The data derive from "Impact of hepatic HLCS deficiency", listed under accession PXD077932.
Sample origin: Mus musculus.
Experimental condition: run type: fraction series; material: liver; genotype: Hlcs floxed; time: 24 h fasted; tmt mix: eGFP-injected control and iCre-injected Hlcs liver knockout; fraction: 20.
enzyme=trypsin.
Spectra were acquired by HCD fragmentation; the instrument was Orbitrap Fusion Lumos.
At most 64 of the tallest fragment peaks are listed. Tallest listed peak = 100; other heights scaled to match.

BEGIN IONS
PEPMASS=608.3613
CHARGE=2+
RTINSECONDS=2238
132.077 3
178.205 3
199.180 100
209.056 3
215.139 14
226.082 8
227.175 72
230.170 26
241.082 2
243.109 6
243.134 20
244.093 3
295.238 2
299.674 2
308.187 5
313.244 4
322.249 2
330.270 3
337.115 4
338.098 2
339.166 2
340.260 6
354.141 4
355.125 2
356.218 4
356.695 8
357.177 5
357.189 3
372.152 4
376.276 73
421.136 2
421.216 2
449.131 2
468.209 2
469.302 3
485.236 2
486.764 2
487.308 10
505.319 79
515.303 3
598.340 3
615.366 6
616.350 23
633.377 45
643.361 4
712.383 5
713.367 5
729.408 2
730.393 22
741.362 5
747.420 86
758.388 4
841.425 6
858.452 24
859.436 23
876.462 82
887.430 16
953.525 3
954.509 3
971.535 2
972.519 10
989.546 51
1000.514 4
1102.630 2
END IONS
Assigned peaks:
m/z 376.276: y1
m/z 633.377: y3
m/z 876.462: y5
m/z 989.546: y6
m/z 1102.630: y7
m/z 227.175: b2
m/z 340.260: b3
m/z 712.383: b6
m/z 487.308: y2-NH3
m/z 615.366: y3-H2O
m/z 616.350: y3-NH3
m/z 858.452: y5-H2O
m/z 859.436: y5-NH3
m/z 971.535: y6-H2O
m/z 972.519: y6-NH3
m/z 486.764: y6-NH3++
m/z 322.249: b3-H2O
m/z 199.180: a2
m/z 244.093: int DQ
m/z 357.177: int LDQ
m/z 230.170: cleaved tag
ID: LLLDQEQK[+229.1629]
Conf.: confident
PTMs: a TMT 6/10/11-plex tag on K8
Monoisotopic mass: 1214.7073 Da
Precursor error: +0.6 ppm
Bond coverage: 6 of 7
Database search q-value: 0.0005
Source protein: DnaJ homolog subfamily C member 8 (Dnajc8, Q6NZB0)
Position in protein: 109-116
Protein's organism: Mus musculus
Measured neutral mass: 1214.708 Da
Residues whose order the peaks leave open: D4-Q5